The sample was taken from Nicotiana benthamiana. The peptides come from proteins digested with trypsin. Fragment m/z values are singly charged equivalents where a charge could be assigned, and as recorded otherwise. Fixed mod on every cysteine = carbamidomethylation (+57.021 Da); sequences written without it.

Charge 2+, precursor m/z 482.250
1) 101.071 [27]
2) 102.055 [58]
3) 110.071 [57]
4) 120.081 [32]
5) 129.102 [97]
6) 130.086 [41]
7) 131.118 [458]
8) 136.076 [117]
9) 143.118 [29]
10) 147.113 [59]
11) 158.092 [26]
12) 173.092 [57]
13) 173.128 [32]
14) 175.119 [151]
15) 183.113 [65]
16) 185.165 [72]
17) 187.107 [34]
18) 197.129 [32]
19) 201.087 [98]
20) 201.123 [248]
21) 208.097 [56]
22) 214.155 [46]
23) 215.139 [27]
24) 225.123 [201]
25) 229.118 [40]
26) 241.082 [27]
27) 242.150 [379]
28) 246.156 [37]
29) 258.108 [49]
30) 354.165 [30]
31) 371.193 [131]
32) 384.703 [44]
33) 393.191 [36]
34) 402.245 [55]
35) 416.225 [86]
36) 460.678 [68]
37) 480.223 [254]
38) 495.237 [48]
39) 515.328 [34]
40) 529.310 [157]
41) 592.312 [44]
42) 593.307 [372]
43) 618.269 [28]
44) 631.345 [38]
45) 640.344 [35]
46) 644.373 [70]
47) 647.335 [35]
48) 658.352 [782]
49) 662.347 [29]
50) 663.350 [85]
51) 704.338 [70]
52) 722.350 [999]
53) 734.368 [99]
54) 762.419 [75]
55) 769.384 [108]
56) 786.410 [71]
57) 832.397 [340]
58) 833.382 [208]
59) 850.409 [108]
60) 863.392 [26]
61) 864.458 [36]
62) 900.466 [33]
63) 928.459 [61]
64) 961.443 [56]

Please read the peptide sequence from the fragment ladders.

Neutral mass 962.485 Da (precursor m/z 482.250, 2+).

Start at 19.018 (water plus a proton) and follow the y series from the C-terminus:
y1 175.119: +156.101 = R
y2 246.156: +71.037 = A
y3 393.191: +147.035 = M(+15.99)
y4 480.223: +87.032 = S
y5 593.307: +113.084 = L/I
y6 722.350: +129.043 = E
y7 850.409: +128.059 = Q
Whole peptide (MH+) minus the last y ion: 113.08 = L/I

b-ion series, N-terminus onward, starting at 1.007 (a proton):
b2 242.150: +241.143 = possibly L/I + Q
b3 371.193: +129.043 = E

It matches LQELSM[Oxidation]AR, which is 962.486 Da by calculation. Telling L from I takes more than these masses.

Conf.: 99%
Fragment matches: y(1) +R (175.119) | y(2) +A (246.156) | y(3) +M[Oxidation] (393.191) | y(4) +S (480.223) | y(5) +L (593.307) | y(6) +E (722.350) | y(7) +Q (850.409) | b(2) +LQ (242.150) | b(3) +E (371.193) | y(1)-NH3 (158.092) | y(4)-CH4SO (416.225) | y(5)-CH4SO (529.310) | y(6)-CH4SO (658.352) | y(6)-H2O (704.338) | y(7)-CH4SO (786.410) | y(7)-H2O (832.397) | y(7)-NH3 (833.382) | b(2)-NH3 (225.123) | b(3)-NH3 (354.165) | a(2) (214.155) | LS-CO internal (173.128) | LS-H2O internal (183.113) | LS internal (201.123) | QE internal (258.108) | Q immonium (101.071) | E immonium (102.055)